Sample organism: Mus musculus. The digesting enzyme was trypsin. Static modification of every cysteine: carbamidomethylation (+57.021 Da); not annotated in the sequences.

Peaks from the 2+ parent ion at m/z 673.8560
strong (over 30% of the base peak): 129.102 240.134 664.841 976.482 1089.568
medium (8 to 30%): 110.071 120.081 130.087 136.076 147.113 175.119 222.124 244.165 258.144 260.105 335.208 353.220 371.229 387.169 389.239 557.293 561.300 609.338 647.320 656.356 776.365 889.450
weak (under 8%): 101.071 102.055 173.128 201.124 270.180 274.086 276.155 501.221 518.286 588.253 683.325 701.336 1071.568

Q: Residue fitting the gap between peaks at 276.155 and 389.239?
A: The match is leucine or isoleucine (L/I): gap 113.084, residue mass 113.084.

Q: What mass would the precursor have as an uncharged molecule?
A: The neutral mass is 1345.697 Da, from (m/z − 1.00728) × 2.

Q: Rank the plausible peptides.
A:
1) EKLSIEEELEK (confidence 99%)

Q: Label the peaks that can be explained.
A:
a1: 102.055
y1-H2O: 129.102
y1-NH3: 130.087
y1: 147.113
LS-CO internal: 173.128
LS internal: 201.124
b2-H2O: 240.134
b2: 258.144
y2: 276.155
b3-H2O: 353.220
b3: 371.229
y3: 389.239
IEEE internal: 501.221
y4: 518.286
y10++: 609.338
y5: 647.320
y6: 776.365
y7: 889.450
y8: 976.482
y9: 1089.568

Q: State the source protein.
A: BTB/POZ domain-containing protein KCTD16 (Kctd16, Q5DTY9), residues 386 to 396.

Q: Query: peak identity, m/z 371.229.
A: The annotation at m/z 371.229 is b3, which stands for the first 3 residues (EKL), charge 1+.

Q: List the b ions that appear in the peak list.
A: b2 and b3.